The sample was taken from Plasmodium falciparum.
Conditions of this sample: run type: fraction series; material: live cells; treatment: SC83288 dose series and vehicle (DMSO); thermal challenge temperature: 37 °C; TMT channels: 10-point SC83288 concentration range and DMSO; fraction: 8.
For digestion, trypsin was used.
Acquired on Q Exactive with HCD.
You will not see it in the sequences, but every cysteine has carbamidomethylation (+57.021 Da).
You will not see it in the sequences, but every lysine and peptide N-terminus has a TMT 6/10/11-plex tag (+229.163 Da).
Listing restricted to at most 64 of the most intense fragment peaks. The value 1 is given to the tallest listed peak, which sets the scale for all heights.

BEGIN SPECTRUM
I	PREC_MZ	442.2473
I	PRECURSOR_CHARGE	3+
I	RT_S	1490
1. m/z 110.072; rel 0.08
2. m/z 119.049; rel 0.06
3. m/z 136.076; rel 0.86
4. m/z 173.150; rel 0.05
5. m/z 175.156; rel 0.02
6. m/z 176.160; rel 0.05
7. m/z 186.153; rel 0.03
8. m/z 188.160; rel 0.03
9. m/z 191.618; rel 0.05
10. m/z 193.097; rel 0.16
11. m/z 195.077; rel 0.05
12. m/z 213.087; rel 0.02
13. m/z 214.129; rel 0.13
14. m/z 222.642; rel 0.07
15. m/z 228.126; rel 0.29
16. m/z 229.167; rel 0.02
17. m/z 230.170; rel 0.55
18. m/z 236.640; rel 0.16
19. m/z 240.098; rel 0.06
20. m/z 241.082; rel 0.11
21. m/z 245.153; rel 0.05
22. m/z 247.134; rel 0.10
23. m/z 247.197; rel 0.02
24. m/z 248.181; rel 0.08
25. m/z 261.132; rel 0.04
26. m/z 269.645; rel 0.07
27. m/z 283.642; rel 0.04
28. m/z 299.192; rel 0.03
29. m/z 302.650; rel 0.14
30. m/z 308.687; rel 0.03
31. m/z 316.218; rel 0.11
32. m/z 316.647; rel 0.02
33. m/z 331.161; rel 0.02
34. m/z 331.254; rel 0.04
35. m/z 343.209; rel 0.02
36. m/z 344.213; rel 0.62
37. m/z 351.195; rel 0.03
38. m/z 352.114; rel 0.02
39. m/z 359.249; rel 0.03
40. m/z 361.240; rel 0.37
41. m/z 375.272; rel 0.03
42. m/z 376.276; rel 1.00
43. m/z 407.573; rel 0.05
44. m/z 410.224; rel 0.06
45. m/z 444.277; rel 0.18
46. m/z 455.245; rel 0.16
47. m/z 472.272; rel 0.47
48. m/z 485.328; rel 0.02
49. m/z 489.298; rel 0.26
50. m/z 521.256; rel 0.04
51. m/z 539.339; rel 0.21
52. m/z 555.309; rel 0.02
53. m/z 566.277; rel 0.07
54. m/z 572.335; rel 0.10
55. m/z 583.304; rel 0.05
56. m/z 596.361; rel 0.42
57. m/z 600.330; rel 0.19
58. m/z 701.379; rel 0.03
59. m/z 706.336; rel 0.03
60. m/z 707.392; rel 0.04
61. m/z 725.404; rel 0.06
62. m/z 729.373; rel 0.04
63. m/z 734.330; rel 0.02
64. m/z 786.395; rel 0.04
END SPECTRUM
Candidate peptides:
1. NQQEGYK (secure)
Modified residues: only the fixed ones | Theoretical neutral mass: 1323.7189 Da | Cleavages seen: 6 of 6 | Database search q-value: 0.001 | Order not fixed by the main ion series: none
Identified fragments: 376.276 is y1 +K | 539.339 is y2 +Y | 596.361 is y3 +G | 725.404 is y4 +E | 344.213 is b1 +N | 472.272 is b2 +Q | 600.330 is b3 +Q | 729.373 is b4 +E | 786.395 is b5 +G | 359.249 is y1-17 | 707.392 is y4-18 | 455.245 is b2-17 | 583.304 is b3-17 | 316.218 is a1 | 444.277 is a2 | 572.335 is a3 | 701.379 is a4 | 136.076 is immonium Y | 230.170 is tag ion